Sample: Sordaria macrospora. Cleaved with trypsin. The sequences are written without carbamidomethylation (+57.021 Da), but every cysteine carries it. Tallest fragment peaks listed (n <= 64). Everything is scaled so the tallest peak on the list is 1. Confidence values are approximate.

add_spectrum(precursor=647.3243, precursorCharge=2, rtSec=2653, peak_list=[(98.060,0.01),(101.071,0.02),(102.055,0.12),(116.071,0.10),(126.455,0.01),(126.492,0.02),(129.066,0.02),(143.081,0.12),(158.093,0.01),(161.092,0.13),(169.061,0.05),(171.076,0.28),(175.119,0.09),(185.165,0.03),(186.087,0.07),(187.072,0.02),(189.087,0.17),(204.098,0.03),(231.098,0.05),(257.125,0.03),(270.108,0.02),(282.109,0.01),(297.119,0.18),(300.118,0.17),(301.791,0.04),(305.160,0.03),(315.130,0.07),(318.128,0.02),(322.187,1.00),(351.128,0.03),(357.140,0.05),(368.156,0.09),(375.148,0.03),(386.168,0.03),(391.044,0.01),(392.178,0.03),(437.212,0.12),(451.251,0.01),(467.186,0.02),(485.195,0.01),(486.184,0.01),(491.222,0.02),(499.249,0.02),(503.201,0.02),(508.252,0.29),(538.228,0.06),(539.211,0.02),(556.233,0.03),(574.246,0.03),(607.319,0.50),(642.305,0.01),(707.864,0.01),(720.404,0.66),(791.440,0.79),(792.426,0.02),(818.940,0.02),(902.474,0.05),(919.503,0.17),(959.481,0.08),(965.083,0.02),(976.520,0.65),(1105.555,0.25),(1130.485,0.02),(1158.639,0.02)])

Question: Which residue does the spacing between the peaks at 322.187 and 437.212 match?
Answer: The gap equals 115.025 and corresponds to aspartate (D), which has a residue mass of 115.027.

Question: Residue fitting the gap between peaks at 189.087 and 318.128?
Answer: Delta = 129.041; match: glutamate (E) (residue mass 129.043).

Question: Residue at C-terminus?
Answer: It is arginine (R).

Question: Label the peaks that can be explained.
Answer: 101.071 [immonium Q]; 102.055 [immonium E]; 158.093 [y1-NH3]; 161.092 [a2]; 169.061 [int EG-H2O]; 171.076 [b2-H2O]; 175.119 [y1]; 186.087 [int GQ]; 187.072 [int EG]; 189.087 [b2]; 231.098 [int TE]; 257.125 [int GQA]; 297.119 [int EGQ-H2O]; 300.118 [b3-H2O]; 305.160 [y2-NH3]; 315.130 [int EGQ]; 318.128 [b3]; 322.187 [y2]; 357.140 [b4-H2O]; 375.148 [b4]; 386.168 [int EGQA]; 437.212 [y3]; 451.251 [y8-H2O^2]; 485.195 [b5-H2O]; 486.184 [b5-NH3]; 491.222 [y4-NH3]; 508.252 [y4]; 556.233 [b6-H2O]; 574.246 [b6]; 607.319 [y5]; 720.404 [y6]; 791.440 [y7]; 902.474 [y8-NH3]; 919.503 [y8]; 976.520 [y9]; 1105.555 [y10]

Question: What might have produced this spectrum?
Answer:
- STEGQALVADFR: 0.99

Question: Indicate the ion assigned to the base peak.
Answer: Assignment for m/z 322.187: y2, i.e. the last 2 residues (FR), charge 1+.